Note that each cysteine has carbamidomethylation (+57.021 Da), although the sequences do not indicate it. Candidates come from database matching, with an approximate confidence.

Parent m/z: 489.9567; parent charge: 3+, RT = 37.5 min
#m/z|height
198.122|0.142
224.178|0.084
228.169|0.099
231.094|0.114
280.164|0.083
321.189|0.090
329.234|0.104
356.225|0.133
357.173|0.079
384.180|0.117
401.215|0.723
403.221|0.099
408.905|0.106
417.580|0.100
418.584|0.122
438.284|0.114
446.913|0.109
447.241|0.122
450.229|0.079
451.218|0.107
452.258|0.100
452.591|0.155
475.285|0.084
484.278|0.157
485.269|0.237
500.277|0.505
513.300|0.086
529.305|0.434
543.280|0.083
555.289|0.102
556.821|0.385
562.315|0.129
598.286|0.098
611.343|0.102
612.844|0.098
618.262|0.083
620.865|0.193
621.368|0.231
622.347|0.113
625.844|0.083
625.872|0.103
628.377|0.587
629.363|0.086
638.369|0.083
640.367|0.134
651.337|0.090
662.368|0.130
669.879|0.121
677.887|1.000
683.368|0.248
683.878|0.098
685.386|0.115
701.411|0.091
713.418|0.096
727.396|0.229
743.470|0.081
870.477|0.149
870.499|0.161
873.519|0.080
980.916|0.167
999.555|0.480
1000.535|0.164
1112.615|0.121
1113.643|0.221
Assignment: INKLEELVKPER
ID confidence: 99%
Also possible: none close
Modifications: none
Calculated monoisotopic mass: 1466.8457 Da
Intensity explained: 56%
Backbone bonds with an ion: 9 of 11
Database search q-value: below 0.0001
Protein: Ribosome-binding ATPase YchF (ychF, A0A1J7BSA8)
Taxon: Flavobacterium johnsoniae
Measured neutral mass: 1466.848 Da
Fragment assignments:
401.215  y3
529.305  y4
628.377  y5
870.499  y7
999.555  y8
500.277  y8^2
1112.615  y9
556.821  y9^2
620.865  y10^2
677.887  y11^2
452.258  y11^3
356.225  b3
727.396  b6
611.343  y5-NH3
638.369  b11-H2O^2
484.278  precursor-NH3^3
228.169  int(VK)
485.269  int(NKLE)
452.591  y11^3+i
621.368  y10^2+i

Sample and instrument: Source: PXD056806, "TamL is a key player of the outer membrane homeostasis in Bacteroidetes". The sample was sourced from Flavobacterium johnsoniae. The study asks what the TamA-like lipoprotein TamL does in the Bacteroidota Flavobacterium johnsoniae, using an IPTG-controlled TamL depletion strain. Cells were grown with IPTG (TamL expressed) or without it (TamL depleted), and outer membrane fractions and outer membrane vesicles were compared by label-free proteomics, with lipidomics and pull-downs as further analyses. Proteins were digested with trypsin. The instrument was timsTOF Pro.